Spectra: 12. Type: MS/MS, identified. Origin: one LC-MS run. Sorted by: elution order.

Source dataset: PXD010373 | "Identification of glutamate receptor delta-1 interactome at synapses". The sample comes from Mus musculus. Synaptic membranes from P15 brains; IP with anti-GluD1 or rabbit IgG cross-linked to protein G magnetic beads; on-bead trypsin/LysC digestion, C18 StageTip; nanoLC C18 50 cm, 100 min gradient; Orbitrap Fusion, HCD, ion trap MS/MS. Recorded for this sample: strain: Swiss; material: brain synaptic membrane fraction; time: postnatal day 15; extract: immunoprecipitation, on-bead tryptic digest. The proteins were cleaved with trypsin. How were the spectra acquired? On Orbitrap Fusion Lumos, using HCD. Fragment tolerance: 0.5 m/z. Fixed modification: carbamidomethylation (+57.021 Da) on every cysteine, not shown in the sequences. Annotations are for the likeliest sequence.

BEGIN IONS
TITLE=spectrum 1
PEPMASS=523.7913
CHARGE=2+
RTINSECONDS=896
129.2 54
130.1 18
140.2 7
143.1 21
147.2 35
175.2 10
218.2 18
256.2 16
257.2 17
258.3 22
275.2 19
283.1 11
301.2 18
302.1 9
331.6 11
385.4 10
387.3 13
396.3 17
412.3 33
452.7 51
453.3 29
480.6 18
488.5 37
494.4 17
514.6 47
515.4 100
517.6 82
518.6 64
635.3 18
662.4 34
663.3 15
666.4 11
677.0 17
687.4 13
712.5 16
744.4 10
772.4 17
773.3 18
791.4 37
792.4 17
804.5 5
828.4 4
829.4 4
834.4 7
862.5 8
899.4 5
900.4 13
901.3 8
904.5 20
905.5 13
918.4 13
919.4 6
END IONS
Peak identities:
147.2,y1+
275.2,y2+
412.3,y3+
662.4,y5+
331.6,y5++
791.4,y6+
396.3,y6++
904.5,y7+
452.7,y7++
488.5,y8++
143.1,b2+
256.2,b3+
635.3,b6+
772.4,b7+
900.4,b8+
129.2,y1-H2O+
257.2,y2-H2O+
514.6,parent-H2O++
663.3,y5+ 13C
792.4,y6+ 13C
901.3,b8+ 13C
905.5,y7+ 13C
Shortlist:
- AAIEHLHQK (almost certain, 99%)
Calculated mass: 1045.5669 Da

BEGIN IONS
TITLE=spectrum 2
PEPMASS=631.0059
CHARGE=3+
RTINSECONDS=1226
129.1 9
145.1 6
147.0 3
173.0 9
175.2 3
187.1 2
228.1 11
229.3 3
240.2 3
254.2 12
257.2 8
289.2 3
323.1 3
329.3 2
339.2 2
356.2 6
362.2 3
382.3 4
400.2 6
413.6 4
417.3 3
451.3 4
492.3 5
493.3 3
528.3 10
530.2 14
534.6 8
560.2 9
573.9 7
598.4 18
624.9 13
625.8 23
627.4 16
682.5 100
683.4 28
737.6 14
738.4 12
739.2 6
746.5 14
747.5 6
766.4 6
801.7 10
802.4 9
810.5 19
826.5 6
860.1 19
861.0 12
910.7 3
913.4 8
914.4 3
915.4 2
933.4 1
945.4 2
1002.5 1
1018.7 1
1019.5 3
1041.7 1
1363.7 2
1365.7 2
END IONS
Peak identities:
147.0,y1+
362.2,y4+
530.2,y6+
826.5,y9+
413.6,y9++
913.4,y10+
1041.7,y11+
1363.7,y15+
682.5,y15++
746.5,y16++
810.5,y17++
860.1,y18++
910.7,y19++
173.0,b2+
400.2,b4+
528.3,b5+
129.1,y1-H2O+
187.1,y2-NH3+
737.6,y16-H2O++
254.2,b3-H2O+
382.3,b4-H2O+
145.1,a2+
801.7,y17-H2O++ or y17-NH3++
914.4,y10+ 13C
Shortlist:
- ATVQQPGPAKSPAQPAGTGK (almost certain, 99%)
Calculated mass: 1889.9959 Da

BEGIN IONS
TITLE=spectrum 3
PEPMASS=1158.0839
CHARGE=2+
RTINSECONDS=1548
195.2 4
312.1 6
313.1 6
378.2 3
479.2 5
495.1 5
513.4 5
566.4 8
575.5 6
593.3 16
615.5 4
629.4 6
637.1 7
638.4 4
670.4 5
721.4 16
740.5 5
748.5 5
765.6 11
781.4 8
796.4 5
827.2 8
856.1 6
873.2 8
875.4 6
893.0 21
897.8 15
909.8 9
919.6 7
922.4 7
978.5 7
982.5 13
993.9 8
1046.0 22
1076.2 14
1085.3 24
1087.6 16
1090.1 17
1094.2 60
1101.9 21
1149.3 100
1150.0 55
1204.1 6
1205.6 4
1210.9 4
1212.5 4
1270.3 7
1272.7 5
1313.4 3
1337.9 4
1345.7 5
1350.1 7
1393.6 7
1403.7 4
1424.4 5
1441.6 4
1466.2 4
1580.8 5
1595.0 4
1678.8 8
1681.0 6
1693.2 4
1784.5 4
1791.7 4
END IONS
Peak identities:
378.2,y4+
479.2,y5+
566.4,y6+
637.1,y7+
922.4,y10+
1046.0,y23++
312.1,b3+
721.4,b7+
1678.8,b18+
1085.3,b24++
1076.2,b24-H2O++
993.9,y22-H2O++ or y22-NH3++
1149.3,parent-H2O++
1150.0,parent-NH3++
Shortlist:
- HSSPVGRPSVGSASSSVVASTSGSK (highly likely, 90%)
Calculated mass: 2314.1513 Da

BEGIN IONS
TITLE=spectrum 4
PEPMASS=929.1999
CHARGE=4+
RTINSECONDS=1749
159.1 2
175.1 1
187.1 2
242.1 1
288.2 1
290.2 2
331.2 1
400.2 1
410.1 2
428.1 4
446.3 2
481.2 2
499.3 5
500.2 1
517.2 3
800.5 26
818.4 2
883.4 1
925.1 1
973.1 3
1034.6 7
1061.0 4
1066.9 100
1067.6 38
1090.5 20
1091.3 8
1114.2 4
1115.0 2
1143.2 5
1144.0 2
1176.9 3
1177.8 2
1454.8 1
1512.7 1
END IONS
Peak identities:
175.1,y1+
290.2,y2+
1066.9,y30+++
1090.5,y31+++
1114.2,y32+++
1143.2,y33+++
1176.9,y34+++
187.1,b2+
288.2,b3+
446.3,b5+
517.2,b6+
428.1,b5-H2O+
499.3,b6-H2O+
500.2,b6-H2O+ 13C
Shortlist:
- SVTSAAPPSPATTHQHSLEEPSNGIRESAPSGKDDR (highly likely, 90%)
Calculated mass: 3712.7677 Da

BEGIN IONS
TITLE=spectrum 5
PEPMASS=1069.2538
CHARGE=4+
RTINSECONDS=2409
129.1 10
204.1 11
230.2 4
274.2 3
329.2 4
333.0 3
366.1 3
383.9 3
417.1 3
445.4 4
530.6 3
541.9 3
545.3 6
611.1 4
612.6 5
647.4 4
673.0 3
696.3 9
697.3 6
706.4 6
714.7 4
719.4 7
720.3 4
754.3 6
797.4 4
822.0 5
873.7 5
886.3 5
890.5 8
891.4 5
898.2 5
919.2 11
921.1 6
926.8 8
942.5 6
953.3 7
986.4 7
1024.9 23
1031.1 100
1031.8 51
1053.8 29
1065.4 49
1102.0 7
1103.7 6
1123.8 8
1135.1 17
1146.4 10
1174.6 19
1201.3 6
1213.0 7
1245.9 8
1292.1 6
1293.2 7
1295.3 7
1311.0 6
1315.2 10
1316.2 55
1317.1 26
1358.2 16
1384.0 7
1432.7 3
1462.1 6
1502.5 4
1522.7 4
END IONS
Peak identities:
204.1,y2+
333.0,y3+
545.3,y5+
1103.7,y20++
1293.2,y23++
1174.6,y31+++
1316.2,y35+++
329.2,b3+
890.5,b8+
129.1,y1-H2O+
891.4,b8+ 13C
Shortlist:
- VTKPDLVHQEAVDKEESYESSGEHESLTM[Oxidation]ESLKPDEGK (highly likely, 90%)
Calculated mass: 4272.9856 Da

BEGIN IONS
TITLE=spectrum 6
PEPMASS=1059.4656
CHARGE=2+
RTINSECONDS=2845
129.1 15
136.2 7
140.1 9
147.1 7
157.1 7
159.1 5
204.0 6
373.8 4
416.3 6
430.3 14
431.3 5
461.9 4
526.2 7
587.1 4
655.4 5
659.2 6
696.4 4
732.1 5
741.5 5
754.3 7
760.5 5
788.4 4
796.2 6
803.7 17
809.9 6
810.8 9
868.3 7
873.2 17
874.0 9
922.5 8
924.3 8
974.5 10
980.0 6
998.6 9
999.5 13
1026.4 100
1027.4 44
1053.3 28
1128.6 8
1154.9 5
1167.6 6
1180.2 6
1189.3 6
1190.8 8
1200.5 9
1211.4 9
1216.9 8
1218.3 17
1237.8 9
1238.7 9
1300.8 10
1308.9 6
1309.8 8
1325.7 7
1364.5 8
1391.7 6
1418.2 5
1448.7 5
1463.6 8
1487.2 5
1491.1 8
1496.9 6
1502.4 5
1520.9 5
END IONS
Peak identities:
147.1,y1+
430.3,y4+
659.2,y6+
788.4,y7+
1364.5,y12+
1463.6,y13+
974.5,y17++
526.2,b5+
655.4,b6+
754.3,b7+
868.3,b8+
999.5,b9+
1128.6,b10+
129.1,y1-H2O+
431.3,y4+ 13C
Shortlist:
- AVSMHEVNMEMAENDPVSK (highly likely, 90%)
Calculated mass: 2116.9228 Da

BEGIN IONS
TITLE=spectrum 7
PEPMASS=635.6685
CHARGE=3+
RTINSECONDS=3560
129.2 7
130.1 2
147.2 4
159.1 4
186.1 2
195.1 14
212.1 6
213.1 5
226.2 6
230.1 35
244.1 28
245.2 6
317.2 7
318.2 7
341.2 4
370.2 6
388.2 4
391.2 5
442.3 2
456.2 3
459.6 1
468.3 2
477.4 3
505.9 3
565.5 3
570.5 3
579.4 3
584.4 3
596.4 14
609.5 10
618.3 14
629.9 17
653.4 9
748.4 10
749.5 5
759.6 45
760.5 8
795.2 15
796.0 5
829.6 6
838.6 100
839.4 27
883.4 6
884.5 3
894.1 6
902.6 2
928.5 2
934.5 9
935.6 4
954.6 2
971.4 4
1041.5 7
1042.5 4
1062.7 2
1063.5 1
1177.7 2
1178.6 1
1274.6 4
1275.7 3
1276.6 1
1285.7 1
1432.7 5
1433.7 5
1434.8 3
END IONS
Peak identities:
147.2,y1+
244.1,y2+
391.2,y3+
748.4,y6+
934.5,y7+
1062.7,y8+
1177.7,y9+
653.4,y10++
759.6,y12++
795.2,y13++
838.6,y14++
230.1,b2+
317.2,b3+
388.2,b4+
971.4,b9+
579.4,b10++
129.2,y1-H2O+
226.2,y2-H2O+
618.3,y5-NH3+
212.1,b2-H2O+
370.2,b4-H2O+
596.4,y15-H2O+++ or y15-NH3+++
629.9,parent-H2O+++
159.1,imm(W)
749.5,y6+ 13C
935.6,y7+ 13C
1063.5,y8+ 13C
1178.6,y9+ 13C
Shortlist:
- TQSAPDKDKWLPFFPK (almost certain, 99%)
Calculated mass: 1903.9832 Da

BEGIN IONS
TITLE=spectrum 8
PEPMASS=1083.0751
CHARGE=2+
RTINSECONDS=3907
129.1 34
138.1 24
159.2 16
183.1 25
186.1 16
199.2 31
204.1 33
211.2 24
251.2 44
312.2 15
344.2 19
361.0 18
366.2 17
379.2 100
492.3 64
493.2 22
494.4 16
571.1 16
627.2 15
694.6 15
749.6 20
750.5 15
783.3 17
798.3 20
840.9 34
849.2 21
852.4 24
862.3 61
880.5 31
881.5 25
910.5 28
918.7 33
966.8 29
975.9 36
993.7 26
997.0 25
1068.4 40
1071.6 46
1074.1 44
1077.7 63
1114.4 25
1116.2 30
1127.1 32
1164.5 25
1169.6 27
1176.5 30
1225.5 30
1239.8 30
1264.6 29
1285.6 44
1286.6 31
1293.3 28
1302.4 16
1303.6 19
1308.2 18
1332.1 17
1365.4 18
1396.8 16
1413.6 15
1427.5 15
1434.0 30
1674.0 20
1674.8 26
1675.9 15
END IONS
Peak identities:
1285.6,y11+
1413.6,y12+
1674.0,y14+
251.2,b2+
379.2,b3+
492.3,b4+
880.5,b7+
129.1,y1-H2O+
1396.8,y12-NH3+
361.0,b3-H2O+
852.4,a7+
1264.6,a11+
1074.1,parent-H2O++
493.2,b4+ 13C
1286.6,y11+ 13C
Shortlist:
- LHQLPYQPTVDELHFLSK (highly likely, 90%)
Calculated mass: 2164.1317 Da

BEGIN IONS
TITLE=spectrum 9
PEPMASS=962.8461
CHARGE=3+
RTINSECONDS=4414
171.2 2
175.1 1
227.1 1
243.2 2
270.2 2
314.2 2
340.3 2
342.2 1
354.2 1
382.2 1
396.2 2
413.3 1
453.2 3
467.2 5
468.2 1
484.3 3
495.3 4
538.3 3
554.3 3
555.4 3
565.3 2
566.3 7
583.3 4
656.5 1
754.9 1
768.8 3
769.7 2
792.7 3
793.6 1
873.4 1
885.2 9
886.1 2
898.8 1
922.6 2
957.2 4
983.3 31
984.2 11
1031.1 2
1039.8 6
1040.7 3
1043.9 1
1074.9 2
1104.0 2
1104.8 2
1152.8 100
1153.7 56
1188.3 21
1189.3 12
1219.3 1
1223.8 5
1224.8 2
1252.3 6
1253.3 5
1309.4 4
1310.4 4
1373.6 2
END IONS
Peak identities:
983.3,y20++
1039.8,y21++
1152.8,y23++
768.8,y23+++
1188.3,y24++
792.7,y24+++
1223.8,y25++
1252.3,y26++
1309.4,y27++
583.3,b7+
922.6,b10+
495.3,b6-NH3+
565.3,b7-H2O+
566.3,b7-NH3+
484.3,a6+
555.4,a7+
885.2,y18++ or b20-H2O++
957.2,parent-H2O+++
Shortlist:
- GIVNGAAPELPVPTGGPMAGAREQALAVSR (highly likely, 90%)
Calculated mass: 2885.5182 Da

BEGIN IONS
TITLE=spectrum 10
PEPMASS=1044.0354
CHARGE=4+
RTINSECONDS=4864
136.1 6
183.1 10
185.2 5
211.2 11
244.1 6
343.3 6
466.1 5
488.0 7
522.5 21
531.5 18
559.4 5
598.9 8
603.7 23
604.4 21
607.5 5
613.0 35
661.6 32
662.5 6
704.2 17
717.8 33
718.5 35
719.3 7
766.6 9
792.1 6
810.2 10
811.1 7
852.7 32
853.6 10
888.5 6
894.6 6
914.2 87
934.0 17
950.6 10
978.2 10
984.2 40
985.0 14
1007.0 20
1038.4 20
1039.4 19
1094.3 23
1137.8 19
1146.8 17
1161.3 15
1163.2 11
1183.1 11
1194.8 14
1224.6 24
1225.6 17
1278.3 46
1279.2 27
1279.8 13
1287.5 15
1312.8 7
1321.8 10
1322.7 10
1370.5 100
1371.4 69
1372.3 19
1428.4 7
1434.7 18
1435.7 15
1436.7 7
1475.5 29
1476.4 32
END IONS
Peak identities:
244.1,y2+
559.4,y5+
888.5,y9+
1094.3,y20++
1137.8,y21++
1278.3,y24++
1370.5,y26++
914.2,y26+++
1475.5,y28++
984.2,y28+++
1038.4,y29+++
343.3,b2+
488.0,b8++
531.5,b9++
1224.6,b10+
613.0,b10++
661.6,b11++
1434.7,b12+
717.8,b12++
766.6,b13++
810.2,b14++
950.6,b17++
1312.8,y25-H2O++
852.7,y24+++ or y16++
1321.8,y25++ or b11+
136.1,imm(Y)
1225.6,b10+ 13C
1435.7,b12+ 13C
Shortlist:
- WRPHSPNVSYPLPSPALSPTERLPFSLEENGGTPFAPK (highly likely, 90%)
Calculated mass: 4172.1120 Da

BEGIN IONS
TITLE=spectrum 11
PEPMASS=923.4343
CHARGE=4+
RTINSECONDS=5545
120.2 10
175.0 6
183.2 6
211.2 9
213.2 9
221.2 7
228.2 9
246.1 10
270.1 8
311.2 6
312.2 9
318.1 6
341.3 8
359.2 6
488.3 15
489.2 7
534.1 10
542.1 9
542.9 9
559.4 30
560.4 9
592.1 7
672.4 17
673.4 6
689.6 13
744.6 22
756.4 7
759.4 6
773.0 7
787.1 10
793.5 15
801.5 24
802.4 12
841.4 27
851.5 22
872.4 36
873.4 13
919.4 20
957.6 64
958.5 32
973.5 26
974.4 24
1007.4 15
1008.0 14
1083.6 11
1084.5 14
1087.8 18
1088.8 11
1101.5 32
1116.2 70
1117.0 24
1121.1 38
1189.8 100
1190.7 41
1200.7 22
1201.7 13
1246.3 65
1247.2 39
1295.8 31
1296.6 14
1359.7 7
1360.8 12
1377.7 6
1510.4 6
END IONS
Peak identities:
175.0,y1+
246.1,y2+
359.2,y3+
488.3,y4+
559.4,y5+
672.4,y6+
801.5,y7+
872.4,y8+
973.5,y9+
1101.5,y10+
1200.7,y11+
759.4,y14++
841.4,y15++
228.2,b2+
1084.5,b10+
787.1,b14++
957.6,b17++
1087.8,b19++
1116.2,b20++
744.6,b20+++
1189.8,b21++
793.5,b21+++
1246.3,b22++
1295.8,b23++
1359.7,b24++
1510.4,b27++
1007.4,b27+++
341.3,y3-H2O+
211.2,b2-NH3+
851.5,b15++ or b8-NH3+
1083.6,y10-H2O+ or y29+++
120.2,imm(F)
560.4,y5+ 13C
673.4,y6+ 13C
802.4,y7+ 13C
873.4,y8+ 13C
1201.7,y11+ 13C
Shortlist:
- ARSQGPRDTDDDEEEPDPYGFIVQTAEIAEIAR (almost certain, 99%)
Calculated mass: 3689.7081 Da

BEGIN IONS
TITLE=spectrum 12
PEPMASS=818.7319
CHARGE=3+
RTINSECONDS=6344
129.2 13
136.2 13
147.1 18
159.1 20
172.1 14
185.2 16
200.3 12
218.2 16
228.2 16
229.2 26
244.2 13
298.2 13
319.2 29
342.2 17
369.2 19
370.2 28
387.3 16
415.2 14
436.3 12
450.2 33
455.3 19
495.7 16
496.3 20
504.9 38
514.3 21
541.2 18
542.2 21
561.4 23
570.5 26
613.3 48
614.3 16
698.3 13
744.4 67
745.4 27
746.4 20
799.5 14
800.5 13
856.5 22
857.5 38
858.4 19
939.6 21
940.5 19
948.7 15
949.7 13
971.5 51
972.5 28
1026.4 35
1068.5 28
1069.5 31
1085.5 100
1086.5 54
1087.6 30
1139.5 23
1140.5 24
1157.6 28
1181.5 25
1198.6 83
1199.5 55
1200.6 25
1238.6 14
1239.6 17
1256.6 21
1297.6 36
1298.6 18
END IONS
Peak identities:
147.1,y1+
218.2,y2+
319.2,y3+
450.2,y4+
613.3,y5+
744.4,y6+
857.5,y7+
971.5,y8+
1085.5,y9+
1198.6,y10+
1297.6,y11+
948.7,y17++
172.1,b2+
229.2,b3+
415.2,b4+
1157.6,b12+
1256.6,b13+
799.5,b16++
129.2,y1-H2O+
1181.5,y10-NH3+
939.6,y17-H2O++
455.3,b5-NH3+
541.2,b6-H2O+
542.2,b6-NH3+
1026.4,b11-H2O+
570.5,b12-H2O++
1238.6,b13-H2O+
1239.6,b13-NH3+
1068.5,b20++ or y9-NH3+
136.2,imm(Y)
159.1,imm(W)
614.3,y5+ 13C
745.4,y6+ 13C
858.4,y7+ 13C
972.5,y8+ 13C
1086.5,y9+ 13C
1199.5,y10+ 13C
1298.6,y11+ 13C
Shortlist:
- GNGWGSPEATSLVLNNLMYMTAK (almost certain, 99%)
Calculated mass: 2453.1719 Da